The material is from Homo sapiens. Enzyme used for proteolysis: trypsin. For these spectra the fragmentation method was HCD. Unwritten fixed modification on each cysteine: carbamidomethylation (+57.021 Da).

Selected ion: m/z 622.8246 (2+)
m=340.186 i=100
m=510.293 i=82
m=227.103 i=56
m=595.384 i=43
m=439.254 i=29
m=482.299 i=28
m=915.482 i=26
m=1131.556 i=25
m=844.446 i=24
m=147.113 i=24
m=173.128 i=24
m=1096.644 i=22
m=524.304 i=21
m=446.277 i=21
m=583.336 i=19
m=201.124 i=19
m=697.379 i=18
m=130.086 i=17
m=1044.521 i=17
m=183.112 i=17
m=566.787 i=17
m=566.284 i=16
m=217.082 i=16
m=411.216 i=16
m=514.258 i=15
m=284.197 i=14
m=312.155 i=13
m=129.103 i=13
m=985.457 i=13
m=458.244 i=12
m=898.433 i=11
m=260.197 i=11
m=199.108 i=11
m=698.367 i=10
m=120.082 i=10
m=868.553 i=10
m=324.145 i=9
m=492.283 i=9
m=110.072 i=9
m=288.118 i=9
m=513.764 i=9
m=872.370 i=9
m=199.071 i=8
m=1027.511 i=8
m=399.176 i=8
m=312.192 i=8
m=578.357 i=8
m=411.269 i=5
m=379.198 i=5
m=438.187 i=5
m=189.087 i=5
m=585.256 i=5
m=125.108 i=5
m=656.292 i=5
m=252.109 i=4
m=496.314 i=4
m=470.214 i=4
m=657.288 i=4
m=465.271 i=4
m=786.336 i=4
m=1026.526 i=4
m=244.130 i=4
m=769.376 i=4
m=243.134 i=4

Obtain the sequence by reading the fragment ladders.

Neutral precursor mass: 1243.635 Da, from m/z 622.8246 at charge 2+.

With water plus a proton (19.018) as the starting point, the y ladder from the C-terminus reads:
y1 147.113: +128.095 = K
y2 260.197: +113.084 = L/I
y3 446.277: +186.080 = W
y4 583.336: +137.059 = H
y5 697.379: +114.043 = N
y6 844.446: +147.067 = F
y7 915.482: +71.036 = A
y8 1044.521: +129.039 = a gap consistent with E
y9 1131.556: +87.035 = S
From the last y ion up to MH+: 113.09 = L/I

b ions in order from the N-terminus, measured from a proton (1.007):
b2 201.124: +200.117 = a gap (could be L/I + S, or T + V, in either order)
b? 985.457: +784.333 = a gap, not read here
Between the last b ion and the whole peptide (MH+ - H2O): 241.17 = a gap (could be K + L/I, in either order)

These singly charged ions give only part of the sequence: LS[129.039]AFNHWLK. Any L could be I.

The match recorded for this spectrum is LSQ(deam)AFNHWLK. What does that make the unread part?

Q(deam) accounts for the 129.039 gap (calc. 129.043).
Its calculated mass is 1243.635 Da, and the precursor gives 1243.635.

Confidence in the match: 99%
Identified fragments: {"immonium H": 110.07, "immonium F": 120.08, "y1-H2O": 129.10, "y1-NH3": 130.09, "y1": 147.11, "a2": 173.13, "b2-H2O": 183.11, "b2": 201.12, "y2": 260.20, "internal SQ(deam)A": 288.12, "b3-H2O": 312.16, "internal FNH": 399.18, "internal NHW": 438.19, "y3": 446.28, "y7++": 458.24, "internal AFNH": 470.21, "y8-NH3++": 514.26, "y9++": 566.28, "y9++ isotope": 566.79, "y4": 583.34, "internal FNHW": 585.26, "y5": 697.38, "y6": 844.45, "y7": 915.48, "b8": 985.46, "y8-NH3": 1027.51, "y8": 1044.52, "y9": 1131.56}